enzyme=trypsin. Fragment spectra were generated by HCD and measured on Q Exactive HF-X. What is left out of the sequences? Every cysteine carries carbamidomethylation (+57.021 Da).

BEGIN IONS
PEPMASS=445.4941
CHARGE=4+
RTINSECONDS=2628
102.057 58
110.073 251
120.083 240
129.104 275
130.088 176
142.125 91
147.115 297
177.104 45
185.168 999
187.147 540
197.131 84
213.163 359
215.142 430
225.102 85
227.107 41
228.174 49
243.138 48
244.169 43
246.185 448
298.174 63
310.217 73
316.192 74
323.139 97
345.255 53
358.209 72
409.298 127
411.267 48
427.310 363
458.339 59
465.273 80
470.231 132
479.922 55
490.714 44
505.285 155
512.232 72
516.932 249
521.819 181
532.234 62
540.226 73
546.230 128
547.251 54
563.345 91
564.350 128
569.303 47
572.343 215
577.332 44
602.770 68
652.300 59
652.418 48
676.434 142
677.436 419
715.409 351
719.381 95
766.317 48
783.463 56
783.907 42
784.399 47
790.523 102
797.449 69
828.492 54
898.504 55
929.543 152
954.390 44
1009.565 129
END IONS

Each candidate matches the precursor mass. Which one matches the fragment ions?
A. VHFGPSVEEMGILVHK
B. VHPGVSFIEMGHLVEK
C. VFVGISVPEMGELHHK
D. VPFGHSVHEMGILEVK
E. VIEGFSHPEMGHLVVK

Answer: E
In terms of matched b and y ions, the counts are 1 for A, 1 for B, 1 for C, 3 for D and 11 for E.

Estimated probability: 0.99
Peak assignments:
147.115 y1
246.185 y2
345.255 y3
458.339 y4
652.418 y6
783.463 y7
1009.565 y9
505.285 y9++
719.381 y13++
479.922 y13+++
783.907 y14++
213.163 b2
129.104 y1-H2O
130.088 y1-NH3
228.174 y2-H2O
185.168 a2
102.057 immonium E
110.073 immonium H
120.083 immonium F